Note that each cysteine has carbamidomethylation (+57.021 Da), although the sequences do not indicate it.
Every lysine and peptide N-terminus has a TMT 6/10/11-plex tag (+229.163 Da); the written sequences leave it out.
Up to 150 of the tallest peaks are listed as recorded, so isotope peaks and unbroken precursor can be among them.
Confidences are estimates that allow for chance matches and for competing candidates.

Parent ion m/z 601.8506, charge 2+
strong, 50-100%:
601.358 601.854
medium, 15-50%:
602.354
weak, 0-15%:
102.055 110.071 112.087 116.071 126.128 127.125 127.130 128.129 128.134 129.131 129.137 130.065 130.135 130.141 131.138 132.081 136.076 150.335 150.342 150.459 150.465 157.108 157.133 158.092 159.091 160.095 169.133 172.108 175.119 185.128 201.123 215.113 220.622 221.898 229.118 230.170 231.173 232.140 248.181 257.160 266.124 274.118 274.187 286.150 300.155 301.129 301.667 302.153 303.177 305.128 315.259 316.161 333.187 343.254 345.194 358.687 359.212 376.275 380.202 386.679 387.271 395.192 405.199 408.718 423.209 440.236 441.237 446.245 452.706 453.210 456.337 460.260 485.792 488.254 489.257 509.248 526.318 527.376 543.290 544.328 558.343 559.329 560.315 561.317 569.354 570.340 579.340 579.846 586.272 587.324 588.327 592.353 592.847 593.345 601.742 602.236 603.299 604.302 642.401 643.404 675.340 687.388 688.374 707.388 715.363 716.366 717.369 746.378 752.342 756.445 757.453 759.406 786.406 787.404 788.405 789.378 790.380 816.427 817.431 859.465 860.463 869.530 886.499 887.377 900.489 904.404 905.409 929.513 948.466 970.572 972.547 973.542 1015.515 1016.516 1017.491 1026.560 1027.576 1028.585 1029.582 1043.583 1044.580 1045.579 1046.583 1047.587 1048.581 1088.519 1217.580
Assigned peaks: imm(E) 102.055 | imm(R-NH3) 112.087 | reporter ion 126.128 | reporter ion 127.125 | reporter ion 127.130 | reporter ion 128.129 | reporter ion 128.134 | reporter ion 129.131 | reporter ion 129.137 | reporter ion 130.135 | reporter ion 130.141 | reporter ion 131.138 | y1-H2O 157.108 | y1-NH3 158.092 | y1 175.119 | cleaved tag 230.170 | cleaved tag isotope 231.173 | y2-NH3 257.160 | y2 274.187 | y3 387.271 | b2 446.245 | b3 559.329 | p-H2O++ 592.847 | p-H2O++ isotope 593.345 | p++ 601.854 | p++ isotope 602.354 | b4 687.388 | b5 816.427 | b5 isotope 817.431 | y7 886.499 | b6 929.513 | b7 1028.585 | b7 isotope 1029.582
Rank 1: SELQELVR
Assignment confidence: 90%
Modified residues: only the fixed ones; Molecular formula: C49[13C]4H92N13[15N]O17; Calculated mass: 1201.6869 Da; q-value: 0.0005; Protein: tRNA(Ile)-lysidine synthase (tilS, A0ABX6NC56); Protein positions: 192-199; Order taken from the database: none

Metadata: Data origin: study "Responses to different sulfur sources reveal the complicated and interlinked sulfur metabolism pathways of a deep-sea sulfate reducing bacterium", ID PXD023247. Taxonomy: Oceanidesulfovibrio marinus. The sample: run type: fraction series; strain: CS1; material: cells. Digest: trypsin. Precursors were fragmented using HCD; instrument: Q Exactive Plus.